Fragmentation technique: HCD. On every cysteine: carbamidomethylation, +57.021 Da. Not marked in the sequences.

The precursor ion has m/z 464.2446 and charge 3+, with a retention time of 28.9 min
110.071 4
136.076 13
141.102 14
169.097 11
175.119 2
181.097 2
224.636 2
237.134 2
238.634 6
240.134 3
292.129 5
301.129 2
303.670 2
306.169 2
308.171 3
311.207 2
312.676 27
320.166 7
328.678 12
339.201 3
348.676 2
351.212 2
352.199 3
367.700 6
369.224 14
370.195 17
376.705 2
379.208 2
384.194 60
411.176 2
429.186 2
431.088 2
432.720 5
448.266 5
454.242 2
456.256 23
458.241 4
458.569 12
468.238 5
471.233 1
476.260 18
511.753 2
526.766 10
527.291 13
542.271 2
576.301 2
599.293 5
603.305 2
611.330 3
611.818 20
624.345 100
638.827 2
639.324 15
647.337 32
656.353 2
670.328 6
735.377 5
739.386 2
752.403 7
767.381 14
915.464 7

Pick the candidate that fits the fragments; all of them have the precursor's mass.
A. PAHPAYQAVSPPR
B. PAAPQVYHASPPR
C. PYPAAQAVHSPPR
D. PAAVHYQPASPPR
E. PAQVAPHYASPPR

Answer: D
Ion matches (b and y): 8 for A, 12 for B, 6 for C, 26 for D and 10 for E.

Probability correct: 99%
Annotated peaks: 624.345: y6+ | 384.194: b7++ | 647.337: y12++ | 312.676: y6++ | 456.256: y4+ | 611.818: y11++ | 476.260: b5+ | 639.324: b6+ | 767.381: b7+ | 141.102: a2+ | 369.224: y3+ | 136.076: immonium Y | 527.291: y5+ | 458.569: parent-NH3+++ | 169.097: b2+ | 526.766: y9++ | 752.403: y7+ | 915.464: y8+ | 320.166: b6++ | 238.634: b5++ | 367.700: y7-H2O++ | 735.377: y7-NH3+ | 432.720: b8++ | 468.238: b9++ | 292.129: int. YQ | 448.266: a5+ | 458.241: y8++ | 110.071: immonium H | 339.201: b4+ | 240.134: b3+ | 308.171: int. AVH | 611.330: a6+ | 352.199: y3-NH3+ | 379.208: int. AAVH | 638.827: y12-NH3++ | 237.134: int. VH | 303.670: y6-H2O++ | 301.129: int. HY | 429.186: int. HYQ | 603.305: y11-NH3++ | 311.207: a4+ | 511.753: b10++ | 576.301: y10++ | 175.119: y1+ | 351.212: y3-H2O+ | 376.705: y7++ | 739.386: a7+ | 471.233: int. AVHY